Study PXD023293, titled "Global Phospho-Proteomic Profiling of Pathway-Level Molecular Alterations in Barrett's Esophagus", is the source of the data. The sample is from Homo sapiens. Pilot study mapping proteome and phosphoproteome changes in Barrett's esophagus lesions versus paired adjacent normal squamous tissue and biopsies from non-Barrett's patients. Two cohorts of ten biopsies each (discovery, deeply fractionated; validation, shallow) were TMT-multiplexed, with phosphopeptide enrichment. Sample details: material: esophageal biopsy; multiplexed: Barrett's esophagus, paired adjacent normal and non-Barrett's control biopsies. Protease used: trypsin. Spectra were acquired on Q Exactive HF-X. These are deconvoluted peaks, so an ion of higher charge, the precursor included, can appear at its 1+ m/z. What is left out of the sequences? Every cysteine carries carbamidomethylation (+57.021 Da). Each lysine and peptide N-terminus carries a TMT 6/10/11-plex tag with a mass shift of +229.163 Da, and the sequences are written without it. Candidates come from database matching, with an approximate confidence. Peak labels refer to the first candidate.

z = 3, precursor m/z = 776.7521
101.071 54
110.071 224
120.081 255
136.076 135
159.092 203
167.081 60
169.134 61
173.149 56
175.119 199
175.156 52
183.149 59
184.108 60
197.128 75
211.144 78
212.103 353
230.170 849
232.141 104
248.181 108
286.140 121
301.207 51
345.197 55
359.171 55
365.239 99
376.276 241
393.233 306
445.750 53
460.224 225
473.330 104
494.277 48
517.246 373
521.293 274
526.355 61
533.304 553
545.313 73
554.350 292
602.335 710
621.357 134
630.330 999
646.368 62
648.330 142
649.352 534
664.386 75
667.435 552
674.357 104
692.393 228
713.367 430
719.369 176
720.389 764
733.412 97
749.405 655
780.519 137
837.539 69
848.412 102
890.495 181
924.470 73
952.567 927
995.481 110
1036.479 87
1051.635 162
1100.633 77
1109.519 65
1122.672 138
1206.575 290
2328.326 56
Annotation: imm(F) = 120.08 | y1 = 175.12 | whole tag = 230.17 | y2 = 232.14 | int(LGD) = 286.14 | int(PNF) = 359.17 | a4 = 526.36 | y5 = 533.30 | b4 = 554.35 | y6 = 648.33 | b5 = 667.44 | y7 = 719.37 | b6 = 780.52 | b7 = 837.54 | y8 = 848.41 | b8 = 952.57 | y9 = 995.48 | b9 = 1051.64 | y10 = 1109.52 | b10 = 1122.67 | y11 = 1206.58
Leading candidate: PGGLLLGDVAPNFEAN[Deamidated]TTVGR (0.99)
Formula: C100[13C]4H167N26[15N]O33 | Monoisotopic mass: 2327.2324 Da | Precursor error: +0.9 ppm | Share of listed intensity explained: 38% | Cleavages seen: 15 of 20 | Protein: Peroxiredoxin-6 (PRDX6, P30041) | Organism: Homo sapiens